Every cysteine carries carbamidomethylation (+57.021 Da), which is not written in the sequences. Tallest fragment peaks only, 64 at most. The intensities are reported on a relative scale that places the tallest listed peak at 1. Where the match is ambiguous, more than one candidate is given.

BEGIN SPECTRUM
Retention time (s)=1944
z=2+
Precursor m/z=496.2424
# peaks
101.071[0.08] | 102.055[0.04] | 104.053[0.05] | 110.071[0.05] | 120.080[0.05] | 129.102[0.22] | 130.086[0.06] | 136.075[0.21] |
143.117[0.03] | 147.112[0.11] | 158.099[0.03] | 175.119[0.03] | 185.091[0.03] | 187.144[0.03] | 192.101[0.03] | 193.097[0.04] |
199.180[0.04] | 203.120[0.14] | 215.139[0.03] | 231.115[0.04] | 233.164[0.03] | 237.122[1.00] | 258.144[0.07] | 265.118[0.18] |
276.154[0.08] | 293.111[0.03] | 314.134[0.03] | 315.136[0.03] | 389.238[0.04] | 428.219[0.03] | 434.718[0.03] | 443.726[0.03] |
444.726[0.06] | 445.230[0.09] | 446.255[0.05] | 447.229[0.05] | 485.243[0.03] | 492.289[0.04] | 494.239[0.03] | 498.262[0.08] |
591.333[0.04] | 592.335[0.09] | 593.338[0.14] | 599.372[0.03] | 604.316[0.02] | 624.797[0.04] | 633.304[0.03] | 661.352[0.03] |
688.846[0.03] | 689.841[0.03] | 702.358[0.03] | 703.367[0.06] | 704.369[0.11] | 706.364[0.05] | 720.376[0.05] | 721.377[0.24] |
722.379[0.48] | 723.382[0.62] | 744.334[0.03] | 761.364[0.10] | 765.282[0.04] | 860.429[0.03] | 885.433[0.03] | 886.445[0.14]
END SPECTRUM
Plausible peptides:
1. MVQEDLEK: very likely, 90%
Modified residues: none; Elemental formula: C41H70N10O16S; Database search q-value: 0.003; Protein's organism: Homo sapiens; Neutral mass: 990.470 Da; Specificity: one end was not made by the enzyme; Order not shown by the fragments: E4-D5
Ions assigned:
101.071 immonium Q
102.055 immonium E
104.053 immonium M
129.102 y1-H2O
130.086 y1-NH3
147.112 y1
203.120 a2
231.115 b2
258.144 y2-H2O
276.154 y2
389.238 y3
633.304 y5
744.334 y6-NH3
761.364 y6
860.429 y7

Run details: Origin (species): Homo sapiens. Conditions of this sample: material: tracheal aspirate; clinical group: intubated premature infant with lung injury. Protease for the digest: trypsin. Setup: Q Exactive, HCD.